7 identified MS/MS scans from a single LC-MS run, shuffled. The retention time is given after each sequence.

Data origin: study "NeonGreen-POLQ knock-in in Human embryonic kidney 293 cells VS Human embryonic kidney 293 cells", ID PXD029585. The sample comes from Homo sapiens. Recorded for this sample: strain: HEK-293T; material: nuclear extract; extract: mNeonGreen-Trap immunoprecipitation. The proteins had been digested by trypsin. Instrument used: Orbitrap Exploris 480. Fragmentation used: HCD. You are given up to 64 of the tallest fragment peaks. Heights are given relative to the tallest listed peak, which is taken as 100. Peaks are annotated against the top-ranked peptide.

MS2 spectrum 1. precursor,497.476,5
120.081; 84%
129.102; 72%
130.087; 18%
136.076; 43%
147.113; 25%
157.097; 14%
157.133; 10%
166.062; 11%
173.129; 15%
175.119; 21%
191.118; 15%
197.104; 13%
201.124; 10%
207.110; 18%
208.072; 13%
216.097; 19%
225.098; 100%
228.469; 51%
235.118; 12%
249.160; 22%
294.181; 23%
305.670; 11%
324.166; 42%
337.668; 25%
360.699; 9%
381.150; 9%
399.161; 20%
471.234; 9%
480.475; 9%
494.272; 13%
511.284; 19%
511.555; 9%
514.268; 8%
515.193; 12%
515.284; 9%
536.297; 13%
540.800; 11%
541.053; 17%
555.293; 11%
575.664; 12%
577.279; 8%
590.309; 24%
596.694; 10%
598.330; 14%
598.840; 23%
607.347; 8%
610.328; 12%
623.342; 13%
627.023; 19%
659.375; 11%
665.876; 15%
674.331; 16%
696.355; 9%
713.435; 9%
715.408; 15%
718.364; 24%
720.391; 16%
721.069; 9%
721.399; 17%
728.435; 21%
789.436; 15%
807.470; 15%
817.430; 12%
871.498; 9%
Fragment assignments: 147.113 (y1 +K), 294.181 (y2 +F), 623.342 (y5 +SLE), 720.391 (y6 +P), 360.699 (y6(2+)), 665.876 (y11(2+)), 715.408 (y12(2+) +V), 807.470 (y14(2+) +AL), 871.498 (y15(2+) +Q), 627.023 (y16(3+) +H), 659.375 (y17(3+) +P), 225.098 (b2 +SH), 324.166 (b3 +V), 471.234 (b9(2+)), 129.102 (y1-H2O), 130.087 (y1-NH3), 197.104 (a2), 120.081 (F immonium)
Leading candidate: SHVPSPHQALVTRPQKPSLEFK - 0.99
Elution time: 38.2 minutes

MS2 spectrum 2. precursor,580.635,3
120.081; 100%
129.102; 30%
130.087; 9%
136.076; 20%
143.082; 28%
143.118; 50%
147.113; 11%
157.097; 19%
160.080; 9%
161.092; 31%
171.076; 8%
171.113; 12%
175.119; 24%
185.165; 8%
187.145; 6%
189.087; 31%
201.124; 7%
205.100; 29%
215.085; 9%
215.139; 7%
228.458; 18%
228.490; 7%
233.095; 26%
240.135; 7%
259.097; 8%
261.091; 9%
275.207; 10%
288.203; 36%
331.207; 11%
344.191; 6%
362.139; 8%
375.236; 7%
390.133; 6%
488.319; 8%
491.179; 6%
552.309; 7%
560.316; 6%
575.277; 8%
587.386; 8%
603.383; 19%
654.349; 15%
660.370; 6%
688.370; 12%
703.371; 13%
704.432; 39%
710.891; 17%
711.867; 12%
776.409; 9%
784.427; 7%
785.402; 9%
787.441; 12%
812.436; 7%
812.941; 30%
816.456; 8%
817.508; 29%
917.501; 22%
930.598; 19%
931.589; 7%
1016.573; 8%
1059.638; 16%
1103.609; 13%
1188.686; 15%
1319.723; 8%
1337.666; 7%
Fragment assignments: 147.113 (y1 +K), 275.207 (y2 +K), 603.383 (y5 +SLQ), 704.432 (y6 +T), 817.508 (y7 +L), 930.598 (y8 +L), 1059.638 (y9 +E), 1188.686 (y10 +E), 1319.723 (y11 +M), 660.370 (y11(2+)), 710.891 (y12(2+) +T), 776.409 (y13(2+) +M), 189.087 (b2 +ST), 129.102 (y1-H2O), 130.087 (y1-NH3), 171.076 (b2-H2O), 161.092 (a2), 362.139 (internal TME), 390.133 (internal MEE), 491.179 (internal TMEE)
Leading candidate: STMTMEELLTSLQKK - 0.99
Elution time: 74.0 minutes

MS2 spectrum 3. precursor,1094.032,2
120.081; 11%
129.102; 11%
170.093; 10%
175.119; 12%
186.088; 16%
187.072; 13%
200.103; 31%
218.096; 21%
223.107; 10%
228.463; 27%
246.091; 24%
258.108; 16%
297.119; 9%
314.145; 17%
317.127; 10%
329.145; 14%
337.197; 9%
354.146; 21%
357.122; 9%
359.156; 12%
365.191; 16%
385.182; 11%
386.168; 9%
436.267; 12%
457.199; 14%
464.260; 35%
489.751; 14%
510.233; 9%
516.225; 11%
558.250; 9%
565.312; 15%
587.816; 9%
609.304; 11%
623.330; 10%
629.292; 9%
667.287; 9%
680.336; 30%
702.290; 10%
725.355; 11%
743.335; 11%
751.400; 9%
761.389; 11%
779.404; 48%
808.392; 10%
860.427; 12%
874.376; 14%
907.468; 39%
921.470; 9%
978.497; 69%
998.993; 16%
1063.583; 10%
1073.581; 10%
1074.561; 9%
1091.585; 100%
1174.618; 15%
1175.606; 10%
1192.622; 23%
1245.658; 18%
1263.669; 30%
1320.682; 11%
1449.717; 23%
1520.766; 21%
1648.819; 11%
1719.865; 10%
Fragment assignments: 223.107 (y2 +GF), 354.146 (y3 +M), 667.287 (y6 +QAN), 365.191 (b4), 464.260 (b5 +V), 565.312 (b6 +T), 680.336 (b7 +D), 779.404 (b8 +V), 907.468 (b9 +Q), 978.497 (b10 +A), 1091.585 (b11 +I), 1192.622 (b12 +T), 1263.669 (b13 +A), 1320.682 (b14 +G), 1449.717 (b15 +E), 1520.766 (b16 +A), 1648.819 (b17 +Q), 1719.865 (b18 +A), 860.427 (b18(2+)), 761.389 (b8-H2O), 1073.581 (b11-H2O), 1074.561 (b11-NH3), 1174.618 (b12-H2O), 1175.606 (b12-NH3), 587.816 (b12-H2O(2+)), 1245.658 (b13-H2O), 623.330 (b13-H2O(2+)), 337.197 (a4), 436.267 (a5), 1063.583 (a11), 186.088 (internal AN), 187.072 (internal GE), 200.103 (internal QA), 218.096 (internal NM-CO), 246.091 (internal NM), 258.108 (internal AGE), 314.145 (internal QAN), 317.127 (internal ANM), 329.145 (internal EAQ), 359.156 (internal TAGE), 385.182 (internal AQAN), 386.168 (internal GEAQ), 120.081 (F immonium)
Leading candidate: GIGHVTDVQAITAGEAQANMGF - 0.99
Elution time: 74.2 minutes

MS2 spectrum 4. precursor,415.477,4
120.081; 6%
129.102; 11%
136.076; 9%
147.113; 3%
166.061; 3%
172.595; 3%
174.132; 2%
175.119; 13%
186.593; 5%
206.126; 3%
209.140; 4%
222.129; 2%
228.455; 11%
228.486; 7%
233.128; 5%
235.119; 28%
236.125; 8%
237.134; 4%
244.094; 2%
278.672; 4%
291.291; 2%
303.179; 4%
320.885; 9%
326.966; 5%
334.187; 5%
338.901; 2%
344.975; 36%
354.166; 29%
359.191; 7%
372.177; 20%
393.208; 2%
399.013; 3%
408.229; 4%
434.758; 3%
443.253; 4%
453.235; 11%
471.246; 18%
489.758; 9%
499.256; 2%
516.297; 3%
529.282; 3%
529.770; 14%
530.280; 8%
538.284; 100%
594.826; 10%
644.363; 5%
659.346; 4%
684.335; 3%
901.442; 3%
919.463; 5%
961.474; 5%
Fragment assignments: 175.119 (y1 +R), 303.179 (y2 +Q), 659.346 (y5 +ENL), 408.229 (y6(2+) +R), 489.758 (y7(2+) +Y), 538.284 (y8(2+) +P), 359.191 (y8(3+)), 594.826 (y9(2+) +L), 644.363 (y10(2+) +V), 235.119 (b2 +HP), 372.177 (b3 +H), 186.593 (b3(2+)), 471.246 (b4 +V), 236.125 (b4(2+)), 334.187 (b8(3+)), 961.474 (y7-NH3), 529.282 (y8-H2O(2+)), 529.770 (y8-NH3(2+)), 354.166 (b3-H2O), 453.235 (b4-H2O), 443.253 (a4), 209.140 (internal HV-CO), 237.134 (internal HV), 244.094 (internal EN), 136.076 (Y immonium)
Leading candidate: HPHVLPYRENLQR - 0.99
Elution time: 27.1 minutes

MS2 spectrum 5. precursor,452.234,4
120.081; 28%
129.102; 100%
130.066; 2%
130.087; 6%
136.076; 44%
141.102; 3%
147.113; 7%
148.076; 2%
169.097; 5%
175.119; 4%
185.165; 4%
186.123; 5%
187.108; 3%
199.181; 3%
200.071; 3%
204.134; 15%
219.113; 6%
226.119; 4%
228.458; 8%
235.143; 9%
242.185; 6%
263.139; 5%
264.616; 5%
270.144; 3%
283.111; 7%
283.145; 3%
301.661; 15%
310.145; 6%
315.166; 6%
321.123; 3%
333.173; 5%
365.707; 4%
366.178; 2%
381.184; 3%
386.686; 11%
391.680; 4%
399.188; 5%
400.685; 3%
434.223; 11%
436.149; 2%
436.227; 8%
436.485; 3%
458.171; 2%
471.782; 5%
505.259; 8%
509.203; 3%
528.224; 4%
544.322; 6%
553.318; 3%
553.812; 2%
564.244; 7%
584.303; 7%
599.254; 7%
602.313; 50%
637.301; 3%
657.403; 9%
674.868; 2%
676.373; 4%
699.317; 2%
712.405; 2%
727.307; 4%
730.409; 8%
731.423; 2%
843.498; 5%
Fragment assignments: 147.113 (y1 +K), 204.134 (y2 +G), 333.173 (y3 +E), 434.223 (y4 +T), 505.259 (y5 +A), 602.313 (y6 +P), 301.661 (y6(2+)), 730.409 (y7 +K), 365.707 (y7(2+)), 843.498 (y8 +L), 471.782 (y9(2+) +V), 553.318 (y10(2+) +Y), 674.868 (y12(2+) +DK), 458.171 (b3 +M(ox)YF), 129.102 (y1-H2O), 130.087 (y1-NH3), 186.123 (y2-H2O), 187.108 (y2-NH3), 315.166 (y3-H2O), 584.303 (y6-H2O), 712.405 (y7-H2O), 509.203 (b4-CH4SO), 637.301 (b5-CH4SO), 283.111 (a2), 141.102 (internal PA-CO), 169.097 (internal PA), 235.143 (internal YV-CO), 242.185 (internal LK), 263.139 (internal YV), 270.144 (internal PAT), 399.188 (internal PATE), 120.081 (F immonium), 136.076 (Y immonium)
Leading candidate: M(ox)YFDKYVLKPATEGK - 0.99
Elution time: 46.3 minutes

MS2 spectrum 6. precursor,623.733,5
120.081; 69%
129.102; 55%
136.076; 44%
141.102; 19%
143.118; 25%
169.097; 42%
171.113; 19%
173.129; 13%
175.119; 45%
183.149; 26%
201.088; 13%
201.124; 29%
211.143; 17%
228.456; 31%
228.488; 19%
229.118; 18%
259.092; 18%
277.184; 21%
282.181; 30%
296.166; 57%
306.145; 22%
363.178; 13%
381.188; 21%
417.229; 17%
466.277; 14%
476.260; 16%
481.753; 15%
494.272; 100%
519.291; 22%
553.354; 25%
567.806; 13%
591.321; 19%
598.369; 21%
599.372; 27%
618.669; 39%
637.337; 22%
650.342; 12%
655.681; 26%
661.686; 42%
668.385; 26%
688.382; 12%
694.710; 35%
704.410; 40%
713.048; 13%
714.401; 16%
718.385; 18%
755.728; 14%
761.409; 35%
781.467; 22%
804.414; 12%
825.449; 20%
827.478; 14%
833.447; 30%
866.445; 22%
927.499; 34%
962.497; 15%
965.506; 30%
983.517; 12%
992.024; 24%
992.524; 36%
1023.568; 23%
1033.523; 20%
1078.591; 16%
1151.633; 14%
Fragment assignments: 175.119 (y1 +R), 553.354 (y4 +HLK), 277.184 (y4(2+)), 668.385 (y5 +D), 781.467 (y6 +L), 1023.568 (y8 +NQ), 1151.633 (y9 +Q), 761.409 (y12(2+) +EQI), 825.449 (y13(2+) +K), 927.499 (y15(2+) +GF), 618.669 (y15(3+)), 992.024 (y16(2+) +E), 661.686 (y16(3+)), 694.710 (y17(3+) +V), 718.385 (y18(3+) +A), 804.414 (y20(3+) +EE), 381.188 (b4), 494.272 (b5 +L), 591.321 (b6 +P), 296.166 (b6(2+)), 704.410 (b7 +L), 833.447 (b8 +E), 417.229 (b8(2+)), 962.497 (b9 +E), 481.753 (b9(2+)), 1033.523 (b10 +A), 567.806 (y9-NH3(2+)), 688.382 (y11-NH3(2+)), 983.517 (y16-NH3(2+)), 363.178 (b4-H2O), 476.260 (b5-H2O), 466.277 (a5), 143.118 (internal AV-CO), 171.113 (internal AV), 183.149 (internal LP-CO), 201.088 (internal EA), 201.124 (internal VE-CO), 211.143 (internal LP), 229.118 (internal VE), 259.092 (internal EE), 120.081 (F immonium), 992.524 (y16(2+) 13C)
Leading candidate: GHSVLPLEEAVEGFKEQIQNQLDHLKR - 0.99
Elution time: 87.8 minutes

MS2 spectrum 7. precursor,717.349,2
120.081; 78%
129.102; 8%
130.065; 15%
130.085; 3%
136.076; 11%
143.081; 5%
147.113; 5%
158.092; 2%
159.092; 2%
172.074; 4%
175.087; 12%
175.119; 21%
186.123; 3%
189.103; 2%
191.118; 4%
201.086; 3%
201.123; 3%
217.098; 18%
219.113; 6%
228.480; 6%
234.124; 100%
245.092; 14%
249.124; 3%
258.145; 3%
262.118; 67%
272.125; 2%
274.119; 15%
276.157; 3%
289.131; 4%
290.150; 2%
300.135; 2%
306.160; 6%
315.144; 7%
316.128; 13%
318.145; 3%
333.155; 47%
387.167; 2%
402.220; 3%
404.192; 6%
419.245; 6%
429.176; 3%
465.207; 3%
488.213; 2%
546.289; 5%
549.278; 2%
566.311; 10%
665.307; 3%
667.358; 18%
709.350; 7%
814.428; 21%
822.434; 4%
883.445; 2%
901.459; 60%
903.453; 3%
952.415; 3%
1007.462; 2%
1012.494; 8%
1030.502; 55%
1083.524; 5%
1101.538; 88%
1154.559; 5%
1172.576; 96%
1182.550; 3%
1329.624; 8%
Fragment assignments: 175.119 (y1 +R), 306.160 (y2 +M), 419.245 (y3 +L), 566.311 (y4 +F), 667.358 (y5 +T), 814.428 (y6 +F), 901.459 (y7 +S), 1030.502 (y8 +E), 1101.538 (y9 +A), 1172.576 (y10 +A), 262.118 (b2 +NF), 333.155 (b3 +A), 404.192 (b4 +A), 158.092 (y1-NH3), 289.131 (y2-NH3), 402.220 (y3-NH3), 883.445 (y7-H2O), 1012.494 (y8-H2O), 1083.524 (y9-H2O), 1154.559 (y10-H2O), 245.092 (b2-NH3), 315.144 (b3-H2O), 316.128 (b3-NH3), 387.167 (b4-NH3), 234.124 (a2), 143.081 (internal AA), 191.118 (internal FA-CO), 201.086 (internal AE), 219.113 (internal FA), 249.124 (internal FT), 272.125 (internal AAE), 290.150 (internal FAA), 120.081 (F immonium)
Leading candidate: NFAAESFTFLMR - 0.99
Elution time: 84.4 minutes